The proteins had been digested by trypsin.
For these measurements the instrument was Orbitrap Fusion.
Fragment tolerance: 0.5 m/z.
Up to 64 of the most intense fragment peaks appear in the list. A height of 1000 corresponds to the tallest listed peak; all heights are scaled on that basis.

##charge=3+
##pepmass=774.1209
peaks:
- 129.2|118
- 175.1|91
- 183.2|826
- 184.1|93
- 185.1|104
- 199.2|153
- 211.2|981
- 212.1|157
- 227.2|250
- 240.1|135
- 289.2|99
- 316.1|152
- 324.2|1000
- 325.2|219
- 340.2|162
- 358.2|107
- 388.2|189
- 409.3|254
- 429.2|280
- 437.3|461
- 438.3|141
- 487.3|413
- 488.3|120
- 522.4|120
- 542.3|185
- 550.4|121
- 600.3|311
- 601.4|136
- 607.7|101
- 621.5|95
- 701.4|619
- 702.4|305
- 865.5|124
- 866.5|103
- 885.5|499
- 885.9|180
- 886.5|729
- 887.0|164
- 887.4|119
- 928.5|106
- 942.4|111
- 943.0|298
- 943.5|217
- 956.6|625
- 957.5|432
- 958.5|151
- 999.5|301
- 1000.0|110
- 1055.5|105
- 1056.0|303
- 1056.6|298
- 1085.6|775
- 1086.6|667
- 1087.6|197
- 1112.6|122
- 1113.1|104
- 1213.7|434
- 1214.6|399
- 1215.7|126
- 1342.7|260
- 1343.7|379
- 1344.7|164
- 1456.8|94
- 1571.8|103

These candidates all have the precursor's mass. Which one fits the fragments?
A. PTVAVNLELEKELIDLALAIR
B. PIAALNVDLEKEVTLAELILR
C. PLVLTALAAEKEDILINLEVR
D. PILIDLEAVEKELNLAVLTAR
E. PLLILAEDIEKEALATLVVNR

E.

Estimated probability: 99%
Fragment annotation: 324.2 -> b3 | 211.2 -> b2 | 183.2 -> a2 | 1085.6 -> y10 | 886.5 -> y16++ | 1086.6 -> y10 M+1 | 956.6 -> y9 | 701.4 -> y6 | 885.5 -> y8 | 437.3 -> b4 | 1213.7 -> y11 | 957.5 -> y9 M+1 | 487.3 -> y4 | 1214.6 -> y11 M+1 | 600.3 -> y5 | 702.4 -> y6 M+1 | 1056.0 -> y19++ | 999.5 -> y18++ | 943.0 -> y17++ | 1342.7 -> y12 | 409.3 -> a4 | 388.2 -> y3 | 438.3 -> b4 M+1 | 601.4 -> y5 M+1 | 865.5 -> b8 | 1112.6 -> y20++ | 550.4 -> b5 | 522.4 -> a5 | 488.3 -> y4 M+1 | 607.7 -> y11++ | 289.2 -> y2 | 621.5 -> b6 | 175.1 -> y1